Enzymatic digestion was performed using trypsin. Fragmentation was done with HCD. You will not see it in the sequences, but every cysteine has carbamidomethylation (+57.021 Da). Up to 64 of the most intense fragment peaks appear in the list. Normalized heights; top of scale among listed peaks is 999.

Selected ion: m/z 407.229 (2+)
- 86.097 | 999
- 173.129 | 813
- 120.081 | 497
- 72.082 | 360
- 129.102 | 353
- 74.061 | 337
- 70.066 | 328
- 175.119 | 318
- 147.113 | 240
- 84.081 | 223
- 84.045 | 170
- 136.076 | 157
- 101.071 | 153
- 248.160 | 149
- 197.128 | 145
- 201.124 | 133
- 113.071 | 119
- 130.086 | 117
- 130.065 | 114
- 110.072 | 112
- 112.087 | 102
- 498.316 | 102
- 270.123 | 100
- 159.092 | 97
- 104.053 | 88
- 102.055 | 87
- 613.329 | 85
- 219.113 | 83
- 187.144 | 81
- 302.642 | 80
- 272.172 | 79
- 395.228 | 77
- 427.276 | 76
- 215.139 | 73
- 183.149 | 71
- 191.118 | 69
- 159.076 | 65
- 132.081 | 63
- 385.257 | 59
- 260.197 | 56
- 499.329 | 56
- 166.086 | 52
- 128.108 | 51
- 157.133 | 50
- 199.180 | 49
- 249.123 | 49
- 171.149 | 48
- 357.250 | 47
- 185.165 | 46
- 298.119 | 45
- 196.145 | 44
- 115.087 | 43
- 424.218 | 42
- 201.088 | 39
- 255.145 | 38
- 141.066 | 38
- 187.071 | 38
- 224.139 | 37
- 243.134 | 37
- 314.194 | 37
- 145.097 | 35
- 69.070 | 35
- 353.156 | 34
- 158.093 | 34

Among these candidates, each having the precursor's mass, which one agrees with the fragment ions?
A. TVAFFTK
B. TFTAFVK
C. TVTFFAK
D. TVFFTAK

Result: A, TVAFFTK. b and y ions matched: 5 for A, 2 for B, 3 for C and 3 for D.

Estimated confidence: 0.95
Fragment ions:
173.129: a2
120.081: imm. F
72.082: imm. V
129.102: y1-H2O
74.061: a1
147.113: y1
84.081: imm. K-NH3
248.160: y2
201.124: b2
130.086: y1-NH3
613.329: y5
395.228: y3